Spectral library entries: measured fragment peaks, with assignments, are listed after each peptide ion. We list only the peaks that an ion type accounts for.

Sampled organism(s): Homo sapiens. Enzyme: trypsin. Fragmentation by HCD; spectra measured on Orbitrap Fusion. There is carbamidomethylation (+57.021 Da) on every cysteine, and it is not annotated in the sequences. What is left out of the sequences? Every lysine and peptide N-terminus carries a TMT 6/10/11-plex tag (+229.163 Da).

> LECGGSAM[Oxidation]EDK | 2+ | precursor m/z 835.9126
- 230.170   10 intact tag
- 315.259   2 a1
- 343.254   4 b1
- 376.275   12 y1
- 472.296   5 b2
- 491.303   2 y2
- 604.334   1 a3
- 620.346   2 y3
- 632.328   2 b3
- 703.384   1 y4-64
- 746.375   1 b5
- 803.910   100 prec-64(2+)
- 805.404   1 a6
- 826.902   3 prec-18(2+)
- 833.406   2 b6
- 904.441   2 b7
- 975.494   2 y8-64
- 1116.522   1 b9-64
- 1135.525   3 y9-64
- 1231.546   7 b10-64
- 1264.567   3 y10-64
- 1295.542   3 b10
- 1328.556   1 y10
Match confidence: very strong

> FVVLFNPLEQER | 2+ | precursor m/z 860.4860
- 120.080   9 Imm-F
- 158.092   5 y1-17
- 175.119   44 y1
- 230.170   96 intact tag
- 262.118   5 int(FN)
- 340.186   8 int(PLE)
- 349.243   32 a1
- 377.238   97 b1
- 432.219   29 y3
- 448.311   20 a2
- 476.307   92 b2
- 547.381   8 a3
- 575.375   83 b3
- 688.459   68 b4
- 754.374   16 y6-17
- 771.401   46 y6
- 807.535   7 a5
- 835.528   54 b5
- 851.978   26 prec-17(2+)
- 868.418   18 y7-17
- 885.441   35 y7
- 921.578   9 a6
- 949.571   78 b6
- 1032.510   68 y8
- 1145.594   85 y9
- 1159.708   9 b8
- 1244.663   100 y10
- 1288.751   9 b9
- 1326.704   5 y11-17
- 1343.732   84 y11
Match confidence: very strong

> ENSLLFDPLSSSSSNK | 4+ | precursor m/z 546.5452
- 120.081   31 Imm-F
- 147.076   3 int(SS-28)
- 157.061   3 int(SS-18)
- 175.071   4 int(SS)
- 183.149   23 int(PL-28)
- 185.092   4 int(DP-28)
- 211.144   14 int(PL)
- 213.087   6 int(DP)
- 230.170   15 intact tag
- 235.107   3 int(FD-28)
- 263.102   8 int(FD)
- 298.176   12 int(PLS)
- 326.171   7 int(DPL)
- 359.213   3 b1
- 360.155   4 int(FDP)
- 376.187   6 int(LFD)
- 376.275   30 y1
- 385.208   3 int(PLSS)
- 413.203   5 int(DPLS)
- 473.254   10 b2
- 473.292   6 y2-17
- 490.319   36 y2
- 532.293   10 a3
- 542.277   18 b3-18
- 560.287   84 b3
- 568.311   20 y9(2+)
- 577.351   33 y3
- 645.377   13 a4
- 655.361   7 b4-18
- 664.383   25 y4
- 673.372   100 b4
- 751.415   17 y5
- 758.461   3 a5
- 786.456   56 b5
- 838.447   22 y6
- 907.468   6 y7-18
- 908.458   5 y7-17
- 925.479   40 y7
- 933.525   10 b6
- 1038.570   5 y8
- 1048.551   28 b7
- 1135.617   4 y9
Match confidence: very strong

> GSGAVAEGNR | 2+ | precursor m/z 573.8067
- 112.086   12 Imm-R-17
- 175.119   82 y1
- 230.170   65 intact tag
- 272.135   22 y2-17
- 287.191   17 b1
- 329.156   15 y3-17
- 346.183   77 y3
- 458.200   11 y4-17
- 502.282   41 b4
- 564.799   49 prec-18(2+)
- 565.297   81 prec-17(2+)
- 601.349   71 b5
- 672.388   62 b6
- 801.431   100 b7
- 860.424   19 y9
Match confidence: very strong

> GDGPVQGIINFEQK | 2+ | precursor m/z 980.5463
- 230.170   68 intact tag
- 287.191   9 b1
- 376.276   35 y1
- 402.218   100 b2
- 459.240   24 b3
- 487.306   4 y2-17
- 504.334   36 y2
- 556.293   7 b4
- 615.368   4 y3-18
- 627.367   29 a5
- 633.378   23 y3
- 655.362   36 b5
- 755.426   9 a6
- 780.446   24 y4
- 783.421   43 b6
- 840.442   36 b7
- 877.466   6 y5-17
- 894.489   52 y5
- 925.532   22 a8
- 953.526   47 b8
- 971.545   27 prec-18(2+)
- 972.039   70 prec-17(2+)
- 1007.573   45 y6
- 1038.621   4 a9
- 1066.611   31 b9
- 1120.658   10 y7
- 1177.679   48 y8
- 1180.654   22 b10
- 1288.712   11 y9-17
- 1305.737   26 y9
- 1327.719   11 b11
- 1404.794   5 y10
- 1456.763   22 b12
- 1501.862   11 y11
- 1541.859   5 y12-17
- 1558.880   47 y12
- 1584.824   10 b13
Match confidence: very strong